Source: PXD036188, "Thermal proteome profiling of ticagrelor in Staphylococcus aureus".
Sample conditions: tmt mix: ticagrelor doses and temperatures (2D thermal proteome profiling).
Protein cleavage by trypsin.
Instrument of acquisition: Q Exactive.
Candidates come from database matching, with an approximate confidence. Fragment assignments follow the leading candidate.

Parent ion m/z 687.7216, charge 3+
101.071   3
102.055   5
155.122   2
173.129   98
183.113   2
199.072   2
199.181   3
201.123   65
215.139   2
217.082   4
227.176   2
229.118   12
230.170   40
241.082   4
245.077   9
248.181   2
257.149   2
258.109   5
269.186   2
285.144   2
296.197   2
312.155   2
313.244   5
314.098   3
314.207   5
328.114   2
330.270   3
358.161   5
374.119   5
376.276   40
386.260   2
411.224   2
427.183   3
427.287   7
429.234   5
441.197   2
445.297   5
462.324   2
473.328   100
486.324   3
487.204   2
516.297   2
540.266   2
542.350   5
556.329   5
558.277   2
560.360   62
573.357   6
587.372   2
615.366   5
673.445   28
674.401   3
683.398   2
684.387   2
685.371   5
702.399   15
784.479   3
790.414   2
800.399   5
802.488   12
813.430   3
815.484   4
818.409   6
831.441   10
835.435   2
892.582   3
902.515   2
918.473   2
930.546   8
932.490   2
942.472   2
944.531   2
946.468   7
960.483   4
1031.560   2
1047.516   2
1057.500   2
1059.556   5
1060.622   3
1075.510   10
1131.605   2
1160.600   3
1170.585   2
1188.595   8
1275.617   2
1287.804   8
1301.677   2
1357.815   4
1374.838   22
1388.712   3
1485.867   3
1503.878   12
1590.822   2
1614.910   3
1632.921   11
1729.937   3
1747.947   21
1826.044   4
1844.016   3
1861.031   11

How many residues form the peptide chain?
It contains 14 residues.

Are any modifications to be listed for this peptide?
Yes; a TMT 6/10/11-plex tag on K8 and a TMT 6/10/11-plex tag on K14.

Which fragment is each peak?
376.28: y1 +K[TMT6plex] | 473.33: y2 +P | 560.36: y3 +S | 673.45: y4 +I | 802.49: y5 +E | 930.55: y6 +Q | 1287.80: y7 +K[TMT6plex] | 1374.84: y8 +S | 1503.88: y9 +E | 1632.92: y10 +E | 1747.95: y11 +D | 1861.03: y12 +L | 201.12: b2 +SL | 314.21: b3 +L | 429.23: b4 +D | 558.28: b5 +E | 1131.61: b8 +ESK[TMT6plex] | 1388.71: b10 +QE | 542.35: y3-H2O | 784.48: y5-H2O | 1357.82: y8-NH3 | 1485.87: y9-H2O | 1614.91: y10-H2O | 1729.94: y11-H2O | 1844.02: y12-NH3 | 183.11: b2-H2O | 296.20: b3-H2O | 411.22: b4-H2O | 540.27: b5-H2O | 173.13: a2 | 199.07: int ES-H2O | 199.18: int LL-CO | 217.08: int ES | 227.18: int LL | 229.12: int LD | 245.08: int DE | 258.11: int QE | 358.16: int LDE | 374.12: int DEE | 427.29: int SK[TMT6plex]-H2O | 445.30: int SK[TMT6plex] | 486.32: int K[TMT6plex]Q | 487.20: int LDEE | 573.36: int SK[TMT6plex]Q | 615.37: int K[TMT6plex]QE | 702.40: int ESK[TMT6plex]Q | 101.07: imm(Q) | 102.06: imm(E) | 230.17: cleaved tag

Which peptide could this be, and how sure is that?
  SLLDEESK[TMT6plex]QEISPK[TMT6plex] 0.99

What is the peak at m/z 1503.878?
Ion y9 is the peak at m/z 1503.878: the last 9 residues (ESKQEISPK), charge 1+.

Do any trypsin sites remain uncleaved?
1 skipped, after K8.

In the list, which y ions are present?
y1, y2, y3, y4, y5, y6, y7, y8, y9, y10, y11 and y12.